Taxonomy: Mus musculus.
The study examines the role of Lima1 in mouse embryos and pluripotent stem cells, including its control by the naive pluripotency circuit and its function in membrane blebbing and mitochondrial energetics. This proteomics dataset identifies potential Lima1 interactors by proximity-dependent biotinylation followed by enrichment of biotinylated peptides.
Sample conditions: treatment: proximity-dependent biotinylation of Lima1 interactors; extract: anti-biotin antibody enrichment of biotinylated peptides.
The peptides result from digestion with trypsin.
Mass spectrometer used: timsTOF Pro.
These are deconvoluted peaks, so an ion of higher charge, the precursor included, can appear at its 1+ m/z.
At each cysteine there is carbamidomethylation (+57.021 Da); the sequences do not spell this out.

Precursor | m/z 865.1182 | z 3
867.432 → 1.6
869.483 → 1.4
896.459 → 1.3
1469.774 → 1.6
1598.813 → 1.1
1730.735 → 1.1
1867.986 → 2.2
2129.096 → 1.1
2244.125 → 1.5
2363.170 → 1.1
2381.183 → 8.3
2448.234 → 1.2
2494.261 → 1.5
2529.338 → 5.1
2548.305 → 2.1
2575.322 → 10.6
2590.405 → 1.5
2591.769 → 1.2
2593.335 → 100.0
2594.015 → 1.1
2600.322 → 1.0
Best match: VIHDNFGIVEGLM[+15.9949]T[-18.0106]TVHAITATQK, doubtful, 20%; or VIHDNFGIVEGLM[+15.9949]TT[-18.0106]VHAITATQK, doubtful, 20%
The site of the modification is ambiguous.
Precursor neutral mass: 2592.333 Da
What each peak is (top candidate): 869.483 is y8; 1469.774 is y14; 1598.813 is y15; 1867.986 is y18; 2129.096 is y20; 2244.125 is y21; 2381.183 is y22; 2494.261 is y23; 896.459 is b8; 2363.170 is y22-18; 2593.335 is p